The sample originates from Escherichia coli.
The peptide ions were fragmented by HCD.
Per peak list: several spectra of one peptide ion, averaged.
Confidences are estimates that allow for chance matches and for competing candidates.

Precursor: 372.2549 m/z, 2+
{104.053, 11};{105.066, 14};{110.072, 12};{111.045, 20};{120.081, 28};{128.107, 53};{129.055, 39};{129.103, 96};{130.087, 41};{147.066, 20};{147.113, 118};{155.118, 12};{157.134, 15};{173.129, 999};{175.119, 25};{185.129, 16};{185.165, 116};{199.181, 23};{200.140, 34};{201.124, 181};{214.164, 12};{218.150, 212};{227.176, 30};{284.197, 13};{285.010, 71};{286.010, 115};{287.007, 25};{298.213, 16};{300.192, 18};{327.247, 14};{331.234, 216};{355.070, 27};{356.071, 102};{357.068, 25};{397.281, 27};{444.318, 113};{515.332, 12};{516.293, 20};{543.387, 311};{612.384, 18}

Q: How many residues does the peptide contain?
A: Its length is 7 residues.

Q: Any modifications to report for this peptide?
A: None to report.

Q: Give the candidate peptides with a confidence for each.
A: SIVILAK
Assignment confidence: 99%

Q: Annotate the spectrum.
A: 173.129: a2; 543.387: y5; 331.234: y3; 218.150: y2; 201.124: b2; 147.113: y1; 444.318: y4; 129.103: y1-H2O; 130.087: y1-NH3; 200.140: y2-H2O; 227.176: int(IL); 397.281: int(VILA); 199.181: int(IL-CO); 300.192: b3; 185.129: int(LA); 298.213: int(ILA); 157.134: int(LA-CO)

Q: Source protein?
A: Potassium-transporting ATPase ATP-binding subunit (kdpB, P03960), residues 351 to 357.